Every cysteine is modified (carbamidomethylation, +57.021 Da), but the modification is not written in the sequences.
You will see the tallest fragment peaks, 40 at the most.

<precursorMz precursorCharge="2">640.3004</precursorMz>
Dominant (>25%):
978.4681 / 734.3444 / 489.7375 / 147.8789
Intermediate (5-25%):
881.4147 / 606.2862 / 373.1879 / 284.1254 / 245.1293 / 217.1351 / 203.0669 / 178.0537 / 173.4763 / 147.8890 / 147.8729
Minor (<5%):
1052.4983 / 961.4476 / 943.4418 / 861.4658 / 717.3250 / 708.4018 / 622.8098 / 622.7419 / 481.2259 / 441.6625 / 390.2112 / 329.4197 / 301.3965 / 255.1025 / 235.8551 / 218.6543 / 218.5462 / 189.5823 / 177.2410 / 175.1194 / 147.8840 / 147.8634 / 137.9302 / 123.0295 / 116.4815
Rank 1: DSVPFQSESQR - 99%
Modified residues: none; Error: +1.7 ppm; Explained intensity: 66%; Backbone bonds with an ion: 7 of 10; Taxon: Nitratidesulfovibrio vulgaris; Precursor neutral mass: 1278.586 Da
Interpreted peaks:
175.12	y1
203.07	b2
217.14	int(PF-CO)
245.13	int(PF)
284.13	b3-H2O
373.19	y3-NH3
390.21	y3
481.23	y8-NH3++
489.74	y8++
606.29	y5
717.33	y6-NH3
734.34	y6
881.41	y7
961.45	y8-NH3
978.47	y8

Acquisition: The sample was obtained from Nitratidesulfovibrio vulgaris str. Hildenborough. Experimental condition: strain: Hildenborough DSM 644; material: whole cell pellet; treatment: no sulfamethoxazole; dose: 0 µM; medium: hydrogen, acetate, sulfate; time: day 31, late stationary phase; extract: tryptic digest of crude extract. Digestion protease: trypsin. Spectra were acquired by HCD fragmentation; the instrument was Orbitrap Fusion.